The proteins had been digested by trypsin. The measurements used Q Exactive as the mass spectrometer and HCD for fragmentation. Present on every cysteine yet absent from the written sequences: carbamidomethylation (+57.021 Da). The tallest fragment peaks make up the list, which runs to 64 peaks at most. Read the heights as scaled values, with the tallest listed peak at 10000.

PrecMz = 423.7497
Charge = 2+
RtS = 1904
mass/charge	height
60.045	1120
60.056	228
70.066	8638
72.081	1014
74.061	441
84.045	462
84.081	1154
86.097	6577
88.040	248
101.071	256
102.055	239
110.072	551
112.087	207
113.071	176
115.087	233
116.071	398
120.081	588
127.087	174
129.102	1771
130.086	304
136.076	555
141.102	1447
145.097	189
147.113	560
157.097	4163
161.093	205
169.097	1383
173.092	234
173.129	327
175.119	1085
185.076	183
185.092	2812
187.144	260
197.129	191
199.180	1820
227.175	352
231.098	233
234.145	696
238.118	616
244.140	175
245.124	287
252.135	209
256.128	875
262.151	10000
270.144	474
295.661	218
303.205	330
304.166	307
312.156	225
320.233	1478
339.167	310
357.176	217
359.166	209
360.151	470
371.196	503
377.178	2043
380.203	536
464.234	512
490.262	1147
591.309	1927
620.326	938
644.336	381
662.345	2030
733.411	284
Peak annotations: 147.113 y1 +K | 234.145 y2 +S | 464.234 y4 +TE | 620.326 y6 +GV | 733.411 y7 +L | 227.175 b2 +LL | 129.102 y1-H2O | 130.086 y1-NH3 | 199.180 a2 | 60.045 imm(S) | 72.081 imm(V) | 74.061 imm(T) | 84.045 imm(E-H2O) | 84.081 imm(K-NH3) | 86.097 imm(L/I) | 102.055 imm(E)
ID: LLGVTESK (confidence 98%)
PTMs: none; Error: -1.2 ppm; Backbone bonds with an ion: 5 of 7; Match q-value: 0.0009; Observed mass: 845.485 Da; Order not fixed by the main ion series: G3-V4, T5-E6